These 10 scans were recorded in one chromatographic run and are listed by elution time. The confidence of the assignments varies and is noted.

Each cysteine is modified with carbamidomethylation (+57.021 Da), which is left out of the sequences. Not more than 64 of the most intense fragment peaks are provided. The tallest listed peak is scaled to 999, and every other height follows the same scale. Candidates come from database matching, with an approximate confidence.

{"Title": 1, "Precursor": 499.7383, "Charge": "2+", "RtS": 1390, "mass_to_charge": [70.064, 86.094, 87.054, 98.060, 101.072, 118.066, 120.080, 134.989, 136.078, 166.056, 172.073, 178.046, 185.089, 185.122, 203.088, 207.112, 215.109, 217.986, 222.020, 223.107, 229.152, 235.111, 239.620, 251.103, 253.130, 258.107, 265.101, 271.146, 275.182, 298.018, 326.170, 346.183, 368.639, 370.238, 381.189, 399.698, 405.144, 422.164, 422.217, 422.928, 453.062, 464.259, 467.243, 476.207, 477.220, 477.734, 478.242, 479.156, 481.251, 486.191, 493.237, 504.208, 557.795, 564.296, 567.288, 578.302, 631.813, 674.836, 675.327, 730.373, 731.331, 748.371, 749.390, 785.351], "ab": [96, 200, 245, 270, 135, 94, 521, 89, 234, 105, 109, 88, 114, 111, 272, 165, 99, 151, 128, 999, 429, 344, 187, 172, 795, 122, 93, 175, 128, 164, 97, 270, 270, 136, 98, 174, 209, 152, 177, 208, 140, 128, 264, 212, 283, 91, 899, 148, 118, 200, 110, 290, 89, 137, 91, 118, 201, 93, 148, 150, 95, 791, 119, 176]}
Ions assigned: 253.130 y_2, 381.189 y_3, 478.242 y_4, 239.620 y_4++, 346.183 y_6++, 748.371 y_7, 251.103 b_2, 422.164 b_4, 405.144 b_4-NH3, 504.208 b_5-NH3, 223.107 a_2, 70.064 imm. P, 87.054 imm. N, 101.072 imm. Q, 136.078 imm. Y
Top candidate: SYGNVPQPH
Est. probability: 99%
PTMs: none; Explained intensity: 41%; Cleavages seen: 6 of 8; Observed mass: 997.462 Da

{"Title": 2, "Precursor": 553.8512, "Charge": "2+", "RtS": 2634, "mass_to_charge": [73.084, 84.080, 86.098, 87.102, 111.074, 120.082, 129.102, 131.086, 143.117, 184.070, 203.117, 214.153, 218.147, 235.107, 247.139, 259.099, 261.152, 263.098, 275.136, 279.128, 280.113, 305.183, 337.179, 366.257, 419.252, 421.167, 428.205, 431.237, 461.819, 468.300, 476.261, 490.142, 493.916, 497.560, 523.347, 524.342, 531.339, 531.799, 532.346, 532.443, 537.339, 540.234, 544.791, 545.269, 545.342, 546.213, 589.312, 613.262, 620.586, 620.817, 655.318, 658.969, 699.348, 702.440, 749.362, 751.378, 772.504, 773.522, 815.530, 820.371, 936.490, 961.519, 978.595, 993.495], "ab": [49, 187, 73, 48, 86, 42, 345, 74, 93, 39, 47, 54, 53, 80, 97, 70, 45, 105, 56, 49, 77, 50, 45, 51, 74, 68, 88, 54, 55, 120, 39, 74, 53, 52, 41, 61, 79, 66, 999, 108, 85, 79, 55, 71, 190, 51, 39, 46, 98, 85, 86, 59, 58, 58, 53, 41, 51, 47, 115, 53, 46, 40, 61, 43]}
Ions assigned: 218.147 y_2, 305.183 y_3, 531.339 y_5, 702.440 y_6, 815.530 y_7, 978.595 y_8, 129.102 y_1-H2O, 275.136 b_2-NH3, 545.342 p-NH3++, 84.080 imm. K-NH3, 86.098 imm. L/I
Top candidate: KYIK[Carbamyl]LLSAK
Est. probability: 40%
Observed mass: 1105.688 Da

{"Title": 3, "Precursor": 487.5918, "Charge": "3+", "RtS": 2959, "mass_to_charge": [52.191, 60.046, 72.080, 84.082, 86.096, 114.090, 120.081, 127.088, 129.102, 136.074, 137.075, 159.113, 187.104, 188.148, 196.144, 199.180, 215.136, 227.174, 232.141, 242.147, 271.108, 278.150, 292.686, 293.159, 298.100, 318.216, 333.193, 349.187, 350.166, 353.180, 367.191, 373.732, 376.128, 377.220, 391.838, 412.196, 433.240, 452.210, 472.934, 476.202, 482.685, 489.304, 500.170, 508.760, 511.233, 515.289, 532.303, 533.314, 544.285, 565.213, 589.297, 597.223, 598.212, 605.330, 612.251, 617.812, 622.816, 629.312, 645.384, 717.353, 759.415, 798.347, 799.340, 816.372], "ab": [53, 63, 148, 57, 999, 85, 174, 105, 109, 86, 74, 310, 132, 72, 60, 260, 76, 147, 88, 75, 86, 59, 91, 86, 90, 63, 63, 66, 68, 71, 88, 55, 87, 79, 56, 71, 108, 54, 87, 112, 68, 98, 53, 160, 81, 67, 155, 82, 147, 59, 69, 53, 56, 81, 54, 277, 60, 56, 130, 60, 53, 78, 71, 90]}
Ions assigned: 318.216 y_2, 433.240 y_3, 532.303 y_4, 645.384 y_5, 187.104 b_2, 816.372 b_8, 129.102 y_1-H2O, 515.289 y_4-NH3, 629.312 y_11-NH3++, 798.347 b_8-H2O, 799.340 b_8-NH3, 60.046 a_1, 159.113 a_2, 72.080 imm. V, 86.096 imm. L/I
Top candidate: SVEDASNLIVDK[Carbamyl]K
Est. probability: 30%
Close rivals: SVEDASNLIVDKK[Carbamyl] (10%)
Observed mass: 1459.754 Da

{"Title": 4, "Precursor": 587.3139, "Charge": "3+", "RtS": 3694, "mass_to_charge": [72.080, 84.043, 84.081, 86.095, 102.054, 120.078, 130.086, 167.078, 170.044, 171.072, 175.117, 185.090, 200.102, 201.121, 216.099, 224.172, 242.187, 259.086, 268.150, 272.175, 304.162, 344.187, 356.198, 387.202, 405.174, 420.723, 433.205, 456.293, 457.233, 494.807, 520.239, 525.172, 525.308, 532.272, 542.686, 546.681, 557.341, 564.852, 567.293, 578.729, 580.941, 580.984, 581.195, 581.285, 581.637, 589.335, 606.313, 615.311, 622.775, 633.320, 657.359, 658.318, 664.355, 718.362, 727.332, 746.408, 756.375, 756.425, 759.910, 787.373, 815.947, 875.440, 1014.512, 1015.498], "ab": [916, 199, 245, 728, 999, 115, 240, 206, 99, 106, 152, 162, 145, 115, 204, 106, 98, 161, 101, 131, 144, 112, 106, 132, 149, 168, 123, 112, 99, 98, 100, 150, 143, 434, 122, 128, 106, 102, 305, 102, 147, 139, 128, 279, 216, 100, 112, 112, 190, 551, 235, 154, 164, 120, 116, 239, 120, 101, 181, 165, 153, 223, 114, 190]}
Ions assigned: 175.117 y_1, 304.162 y_2, 433.205 y_3, 532.272 y_4, 633.320 y_5, 746.408 y_6, 875.440 y_7, 657.359 b_6, 756.425 b_7, 1014.512 b_9, 664.355 b_12++, 615.311 y_5-H2O, 525.308 b_5-NH3, 606.313 b_11-NH3++, 581.637 p-NH3+++, 72.080 imm. V, 84.043 imm. E-H2O, 86.095 imm. L/I, 102.054 imm. E
Top candidate: VAK[Carbamyl]TVDVEELTVEER
Est. probability: 50%
Close rivals: [Carbamyl]-VAKTVDVEELTVEER (35%)
Observed mass: 1758.920 Da

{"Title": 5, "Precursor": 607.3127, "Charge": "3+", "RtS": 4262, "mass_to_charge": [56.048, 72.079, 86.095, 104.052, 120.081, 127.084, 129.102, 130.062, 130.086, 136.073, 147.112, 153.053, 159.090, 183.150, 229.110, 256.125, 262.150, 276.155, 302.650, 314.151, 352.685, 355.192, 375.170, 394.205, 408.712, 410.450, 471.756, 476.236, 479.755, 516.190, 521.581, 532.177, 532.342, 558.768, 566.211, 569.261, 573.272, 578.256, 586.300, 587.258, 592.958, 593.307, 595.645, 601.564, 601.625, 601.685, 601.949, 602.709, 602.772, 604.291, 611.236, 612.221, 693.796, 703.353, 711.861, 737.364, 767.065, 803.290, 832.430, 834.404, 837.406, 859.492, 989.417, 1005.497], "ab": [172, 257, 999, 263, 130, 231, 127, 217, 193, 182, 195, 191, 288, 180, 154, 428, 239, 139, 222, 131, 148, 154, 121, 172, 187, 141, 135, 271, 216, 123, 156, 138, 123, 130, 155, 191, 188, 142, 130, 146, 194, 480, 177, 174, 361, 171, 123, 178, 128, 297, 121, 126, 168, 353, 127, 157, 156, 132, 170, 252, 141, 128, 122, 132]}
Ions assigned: 147.112 y_1, 276.155 y_2, 476.236 y_4, 604.291 y_5, 302.650 y_5++, 703.353 y_6, 834.404 y_7, 1005.497 y_8, 737.364 b_12++, 837.406 b_14++, 129.102 y_1-H2O, 130.086 y_1-NH3, 587.258 y_5-NH3, 558.768 y_9-H2O++, 601.625 p-NH3+++, 72.079 imm. V, 86.095 imm. L/I, 104.052 imm. M
Top candidate: LSKDEIEK[Carbamyl]MVQEAEK
Est. probability: 75%
Close rivals: LSK[Carbamyl]DEIEKMVQEAEK (10%)
Observed mass: 1818.916 Da

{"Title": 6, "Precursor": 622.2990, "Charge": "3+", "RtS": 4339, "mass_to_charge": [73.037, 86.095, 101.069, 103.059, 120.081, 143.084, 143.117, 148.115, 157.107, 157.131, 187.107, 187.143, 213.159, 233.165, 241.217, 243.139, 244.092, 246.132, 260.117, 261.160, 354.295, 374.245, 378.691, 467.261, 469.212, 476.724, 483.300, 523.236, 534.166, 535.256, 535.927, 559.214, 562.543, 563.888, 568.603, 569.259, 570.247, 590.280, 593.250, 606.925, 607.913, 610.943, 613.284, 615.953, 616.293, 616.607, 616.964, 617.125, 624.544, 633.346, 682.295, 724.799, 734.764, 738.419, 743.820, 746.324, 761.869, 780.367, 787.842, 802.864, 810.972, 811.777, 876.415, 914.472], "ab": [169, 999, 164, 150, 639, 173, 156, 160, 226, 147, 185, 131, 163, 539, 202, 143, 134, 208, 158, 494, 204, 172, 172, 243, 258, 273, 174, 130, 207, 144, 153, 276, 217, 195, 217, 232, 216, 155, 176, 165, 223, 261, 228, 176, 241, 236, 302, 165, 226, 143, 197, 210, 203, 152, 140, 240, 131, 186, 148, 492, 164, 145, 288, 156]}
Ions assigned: none
Top candidate: unassigned
Observed mass: 1863.875 Da

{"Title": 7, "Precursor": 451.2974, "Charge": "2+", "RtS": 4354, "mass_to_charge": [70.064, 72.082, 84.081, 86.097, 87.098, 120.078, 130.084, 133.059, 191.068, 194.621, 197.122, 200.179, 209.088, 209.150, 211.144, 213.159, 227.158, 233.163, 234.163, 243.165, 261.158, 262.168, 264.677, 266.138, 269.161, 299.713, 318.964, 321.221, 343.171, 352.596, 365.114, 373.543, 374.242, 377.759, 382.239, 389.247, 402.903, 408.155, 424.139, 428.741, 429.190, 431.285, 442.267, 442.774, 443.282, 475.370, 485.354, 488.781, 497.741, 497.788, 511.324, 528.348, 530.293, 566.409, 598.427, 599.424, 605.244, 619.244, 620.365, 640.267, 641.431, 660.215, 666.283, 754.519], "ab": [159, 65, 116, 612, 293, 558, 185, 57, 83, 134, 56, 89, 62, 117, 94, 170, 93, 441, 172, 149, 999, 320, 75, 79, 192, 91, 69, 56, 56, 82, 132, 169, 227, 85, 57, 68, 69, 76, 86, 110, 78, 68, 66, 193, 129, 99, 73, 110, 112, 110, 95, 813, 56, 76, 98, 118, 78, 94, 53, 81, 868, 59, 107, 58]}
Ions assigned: 528.348 y_4, 264.677 y_4++, 641.431 y_5, 321.221 y_5++, 754.519 y_6, 377.759 y_6++, 261.158 b_2, 374.242 b_3, 130.084 y_1-NH3, 511.324 y_4-NH3, 233.163 a_2, 211.144 int LP, 269.161 int PK[Carbamyl], 70.064 imm. P, 84.081 imm. K-NH3, 86.097 imm. L/I, 120.078 imm. F
Top candidate: FLLPK[Carbamyl]LK
Est. probability: 50%
Close rivals: FLLPKLK[Carbamyl] (20%)
Observed mass: 900.580 Da

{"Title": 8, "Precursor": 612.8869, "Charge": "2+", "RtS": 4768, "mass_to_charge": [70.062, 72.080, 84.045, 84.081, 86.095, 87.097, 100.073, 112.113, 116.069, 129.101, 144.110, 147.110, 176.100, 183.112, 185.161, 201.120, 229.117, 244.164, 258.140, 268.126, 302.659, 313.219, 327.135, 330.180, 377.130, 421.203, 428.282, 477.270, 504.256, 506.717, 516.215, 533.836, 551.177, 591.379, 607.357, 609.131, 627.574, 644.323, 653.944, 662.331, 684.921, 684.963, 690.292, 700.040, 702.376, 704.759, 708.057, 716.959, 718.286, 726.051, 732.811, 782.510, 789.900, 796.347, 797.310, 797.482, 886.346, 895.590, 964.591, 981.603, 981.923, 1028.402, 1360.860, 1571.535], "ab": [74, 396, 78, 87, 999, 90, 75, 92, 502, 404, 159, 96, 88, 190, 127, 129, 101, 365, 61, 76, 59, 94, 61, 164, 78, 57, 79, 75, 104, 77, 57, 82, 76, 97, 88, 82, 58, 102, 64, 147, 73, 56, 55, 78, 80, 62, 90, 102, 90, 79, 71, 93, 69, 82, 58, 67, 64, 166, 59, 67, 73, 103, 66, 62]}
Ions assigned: 116.069 y_1, 244.164 y_2, 428.282 y_4, 782.510 y_8, 895.590 y_9, 330.180 b_3, 797.482 b_8, 981.603 b_10, 964.591 b_10-NH3, 313.219 int ALK, 70.062 imm. P, 84.081 imm. K-NH3, 86.095 imm. L/I, 87.097 imm. L/I 13C
Top candidate: SAK[Carbamyl]IGLALALKP
Est. probability: 35%
Observed mass: 1223.759 Da

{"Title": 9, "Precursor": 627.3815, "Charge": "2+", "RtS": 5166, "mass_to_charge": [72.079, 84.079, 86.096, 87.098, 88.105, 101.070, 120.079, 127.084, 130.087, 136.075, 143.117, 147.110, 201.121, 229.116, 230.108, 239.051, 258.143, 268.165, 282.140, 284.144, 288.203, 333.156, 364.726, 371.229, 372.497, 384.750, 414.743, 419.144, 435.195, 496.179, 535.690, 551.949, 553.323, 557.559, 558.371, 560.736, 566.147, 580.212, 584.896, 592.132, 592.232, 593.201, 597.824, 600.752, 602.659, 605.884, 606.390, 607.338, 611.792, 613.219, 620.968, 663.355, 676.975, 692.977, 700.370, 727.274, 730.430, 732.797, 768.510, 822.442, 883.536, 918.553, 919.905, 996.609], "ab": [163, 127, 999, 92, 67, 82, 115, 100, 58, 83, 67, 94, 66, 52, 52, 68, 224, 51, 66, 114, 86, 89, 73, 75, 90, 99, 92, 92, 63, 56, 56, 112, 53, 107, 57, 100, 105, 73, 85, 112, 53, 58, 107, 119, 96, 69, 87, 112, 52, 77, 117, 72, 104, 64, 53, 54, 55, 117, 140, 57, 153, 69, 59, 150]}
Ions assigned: 288.203 y_2, 558.371 y_4, 768.510 y_6, 883.536 y_7, 996.609 y_8, 258.143 b_3, 371.229 b_4, 72.079 imm. V, 86.096 imm. L/I, 87.098 imm. L/I 13C
Top candidate: SGIIDPLK[Carbamyl]VIR
Est. probability: 90%
PTMs: carbamylation on K8; Explained intensity: 33%; Cleavages seen: 5 of 10; Observed mass: 1252.748 Da

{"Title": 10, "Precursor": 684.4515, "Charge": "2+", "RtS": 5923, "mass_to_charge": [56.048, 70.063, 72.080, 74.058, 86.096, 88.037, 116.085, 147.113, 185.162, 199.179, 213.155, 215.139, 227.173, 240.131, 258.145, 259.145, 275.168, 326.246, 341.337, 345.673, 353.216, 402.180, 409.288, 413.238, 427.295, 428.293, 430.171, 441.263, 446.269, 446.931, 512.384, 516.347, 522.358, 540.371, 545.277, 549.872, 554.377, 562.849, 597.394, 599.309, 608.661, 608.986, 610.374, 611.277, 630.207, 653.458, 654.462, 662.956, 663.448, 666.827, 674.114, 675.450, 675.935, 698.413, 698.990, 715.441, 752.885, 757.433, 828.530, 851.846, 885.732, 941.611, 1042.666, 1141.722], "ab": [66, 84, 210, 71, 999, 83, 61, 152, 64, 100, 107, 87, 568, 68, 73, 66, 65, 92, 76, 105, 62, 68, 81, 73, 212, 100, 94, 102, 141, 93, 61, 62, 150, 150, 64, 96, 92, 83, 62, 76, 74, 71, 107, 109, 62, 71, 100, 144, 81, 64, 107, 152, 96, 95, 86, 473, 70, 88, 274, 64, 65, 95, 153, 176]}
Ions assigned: 147.113 y_1, 275.168 y_2, 446.269 y_3, 715.441 y_6, 828.530 y_7, 941.611 y_8, 1042.666 y_9, 1141.722 y_10, 227.173 b_2, 326.246 b_3, 427.295 b_4, 540.371 b_5, 653.458 b_6, 258.145 y_2-NH3, 698.413 y_6-NH3, 562.849 y_10-NH3++, 409.288 b_4-H2O, 522.358 b_5-H2O, 199.179 a_2, 675.450 p-H2O++, 675.935 p-NH3++, 215.139 int TL, 72.080 imm. V, 74.058 imm. T, 86.096 imm. L/I
Top candidate: ILVTLLGVLK[Carbamyl]QK
Est. probability: 45%
Close rivals: ILVTLIGVLK[Carbamyl]QK (45%)
Observed mass: 1366.888 Da

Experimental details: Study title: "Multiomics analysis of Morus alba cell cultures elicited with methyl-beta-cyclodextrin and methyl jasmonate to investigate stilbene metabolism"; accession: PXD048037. Biological source: Morus alba. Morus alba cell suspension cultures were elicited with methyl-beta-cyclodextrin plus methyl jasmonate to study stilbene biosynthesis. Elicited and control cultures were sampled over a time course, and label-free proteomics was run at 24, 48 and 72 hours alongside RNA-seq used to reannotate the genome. Conditions of this sample: material: suspension culture cells; extract: total protein, phenol extraction, tryptic digest. Digestion was done with trypsin. Recorded with CID fragmentation (instrument: 6550 iFunnel Q-TOF LC/MS).